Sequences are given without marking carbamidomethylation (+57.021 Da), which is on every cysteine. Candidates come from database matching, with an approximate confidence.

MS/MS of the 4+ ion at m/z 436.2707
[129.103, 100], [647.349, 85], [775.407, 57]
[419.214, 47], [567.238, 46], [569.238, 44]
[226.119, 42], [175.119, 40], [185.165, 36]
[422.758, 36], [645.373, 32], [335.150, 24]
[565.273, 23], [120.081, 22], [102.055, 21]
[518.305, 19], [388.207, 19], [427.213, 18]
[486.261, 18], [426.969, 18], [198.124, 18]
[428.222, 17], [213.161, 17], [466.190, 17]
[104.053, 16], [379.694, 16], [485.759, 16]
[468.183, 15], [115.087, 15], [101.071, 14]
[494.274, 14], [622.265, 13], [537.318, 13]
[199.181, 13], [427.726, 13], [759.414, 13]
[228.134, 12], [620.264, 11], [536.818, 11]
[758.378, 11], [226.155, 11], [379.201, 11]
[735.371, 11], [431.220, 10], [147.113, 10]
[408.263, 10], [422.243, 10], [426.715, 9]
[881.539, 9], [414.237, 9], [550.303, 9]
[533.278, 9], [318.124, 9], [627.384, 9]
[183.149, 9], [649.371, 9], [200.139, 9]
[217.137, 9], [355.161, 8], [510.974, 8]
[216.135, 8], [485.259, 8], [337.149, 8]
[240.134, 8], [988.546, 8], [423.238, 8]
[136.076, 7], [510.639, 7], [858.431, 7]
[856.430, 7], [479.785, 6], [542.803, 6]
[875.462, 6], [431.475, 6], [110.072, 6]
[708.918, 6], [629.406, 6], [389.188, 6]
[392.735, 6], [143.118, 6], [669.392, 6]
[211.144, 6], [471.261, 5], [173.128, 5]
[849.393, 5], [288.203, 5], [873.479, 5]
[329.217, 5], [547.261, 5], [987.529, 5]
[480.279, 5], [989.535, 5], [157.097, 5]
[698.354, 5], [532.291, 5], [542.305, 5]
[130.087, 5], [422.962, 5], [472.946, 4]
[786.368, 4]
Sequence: LVLSKN[Deamidated]KPLVVQFQK
Confidence: 0.70
Could also be: other - 0.30
Neutral mass: 1741.054 Da
Fragment assignments: [(101.071, "Imm-Q"), (120.081, "Imm-F"), (129.103, "y1-18"), (130.087, "y1-17"), (147.113, "y1"), (185.165, "a2"), (213.161, "b2"), (422.243, "y3"), (422.758, "y7-17^2"), (472.946, "y12^3"), (479.785, "y8^2"), (510.639, "y13^3"), (510.974, "y13^3+i"), (532.291, "y4-18"), (533.278, "y4-17"), (550.303, "y4"), (649.371, "y5"), (708.918, "y12^2"), (881.539, "b8")]

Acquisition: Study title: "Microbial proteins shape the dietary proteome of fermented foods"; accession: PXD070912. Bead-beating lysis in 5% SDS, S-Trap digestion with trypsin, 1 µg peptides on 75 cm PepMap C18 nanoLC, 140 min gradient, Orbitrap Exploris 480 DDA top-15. Sample details: material: tempeh; extract: SDS lysate, S-Trap tryptic peptides. Digestion: trypsin. MS/MS on Orbitrap Exploris 480, fragmentation by HCD.